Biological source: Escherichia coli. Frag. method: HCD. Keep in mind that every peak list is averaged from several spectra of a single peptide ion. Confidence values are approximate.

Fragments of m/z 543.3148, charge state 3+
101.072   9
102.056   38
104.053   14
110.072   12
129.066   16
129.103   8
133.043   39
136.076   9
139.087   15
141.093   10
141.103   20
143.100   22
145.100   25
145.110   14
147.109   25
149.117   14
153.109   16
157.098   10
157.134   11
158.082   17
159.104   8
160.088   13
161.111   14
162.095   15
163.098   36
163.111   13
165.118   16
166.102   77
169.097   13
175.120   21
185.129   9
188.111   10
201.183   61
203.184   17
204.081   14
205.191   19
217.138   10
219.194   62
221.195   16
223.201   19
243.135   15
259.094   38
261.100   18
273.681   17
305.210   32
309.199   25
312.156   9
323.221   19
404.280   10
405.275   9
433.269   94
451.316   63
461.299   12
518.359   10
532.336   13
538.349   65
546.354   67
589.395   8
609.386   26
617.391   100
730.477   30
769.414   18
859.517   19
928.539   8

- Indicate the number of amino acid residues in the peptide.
  Residue count: 9.

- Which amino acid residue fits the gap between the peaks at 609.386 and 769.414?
  Here the gap is 160.028, a match for cysteine (C) with carbamidomethylation with its residue mass of 160.031.

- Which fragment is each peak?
  451.316: y1 +K(itraq8), 538.349: y2 +S, 609.386: y3 +A, 769.414: y4 +C(cam), 433.269: b1 +(itraq8)-Q, 546.354: b2 +L, 617.391: b3 +A, 730.477: b4 +L, 859.517: b5 +E, 405.275: a1, 518.359: a2, 589.395: a3, 101.072: immonium Q, 102.056: immonium E, 133.043: immonium C(cam), 305.210: tag ion

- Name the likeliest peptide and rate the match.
  * (itraq8)-QLALEC(cam)ASK(itraq8) (99%)

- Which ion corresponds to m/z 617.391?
  m/z 617.391 is labelled b3, which refers to the first 3 residues (QLA), charge 1+.

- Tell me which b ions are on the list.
  b1, b2, b3, b4 and b5.

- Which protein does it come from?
  Anaerobic ribonucleoside-triphosphate reductase (nrdD, P28903), residues 351 to 359.

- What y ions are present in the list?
  y1, y2, y3 and y4.